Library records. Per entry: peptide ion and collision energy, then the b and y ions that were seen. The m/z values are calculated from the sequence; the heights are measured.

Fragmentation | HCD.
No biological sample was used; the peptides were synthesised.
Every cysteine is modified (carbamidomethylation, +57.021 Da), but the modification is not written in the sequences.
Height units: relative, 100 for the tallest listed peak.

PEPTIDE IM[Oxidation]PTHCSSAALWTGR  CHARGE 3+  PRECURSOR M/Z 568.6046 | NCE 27
175.119 2 y1
232.140 2 y2
261.127 17 b2
333.188 13 y3
378.662 1 b6 2+
422.178 2 b7 2+
459.227 3 b4
465.694 3 b8 2+
501.213 3 b9 2+
519.267 36 y4
623.293 16 y11 2+
632.352 23 y5
673.817 7 y12 2+
703.389 14 y6
722.344 100 y13 2+
774.426 7 y7
795.861 11 y14 2+
861.458 8 y8
948.490 5 y9
1001.418 2 b9
1072.455 7 b10
1108.520 4 y10
1185.539 2 b11

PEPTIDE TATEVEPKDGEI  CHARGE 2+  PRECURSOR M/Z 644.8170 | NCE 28
132.102 16 y1
173.092 41 b2
274.140 15 b3
403.182 21 b4
502.251 12 b5
558.775 14 y10 2+
561.288 7 y5
658.341 100 y6
787.383 45 y7
886.452 55 y8
1015.494 19 y9
1116.542 22 y10
1157.532 13 b11

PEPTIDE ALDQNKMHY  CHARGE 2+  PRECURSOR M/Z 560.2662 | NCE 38
182.081 35 y1
185.128 47 b2
300.155 10 b3
319.140 100 y2
450.181 27 y3
468.206 23 y7 2+
524.748 6 y8 2+
578.276 24 y4
692.318 31 y5
801.392 13 b7
820.377 13 y6
935.404 40 y7

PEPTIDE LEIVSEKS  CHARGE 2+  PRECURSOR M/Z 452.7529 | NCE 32
234.145 41 y2
243.134 100 b2
356.218 9 b3
363.187 13 y3
450.219 59 y4
549.288 42 y5
662.372 55 y6
791.415 25 y7

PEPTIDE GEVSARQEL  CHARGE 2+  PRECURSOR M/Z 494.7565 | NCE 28
132.102 6 y1
187.071 44 b2
286.140 9 b3
373.172 3 b4
401.725 11 y7 2+
429.209 1 b8 2+
545.304 8 y4
600.310 4 b6
616.341 22 y5
703.373 100 y6
728.369 4 b7
802.442 41 y7
857.411 8 b8

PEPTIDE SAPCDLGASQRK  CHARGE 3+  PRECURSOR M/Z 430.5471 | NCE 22
159.076 14 b2
380.227 1 y7 2+
517.756 5 y9 2+
566.282 100 y10 2+

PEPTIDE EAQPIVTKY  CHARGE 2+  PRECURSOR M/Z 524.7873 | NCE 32
182.081 11 y1
201.087 7 b2
310.176 27 y2
312.192 3 y5 2+
329.146 13 b3
360.718 30 y6 2+
510.292 37 y4
623.376 12 y5
720.429 100 y6
848.488 2 y7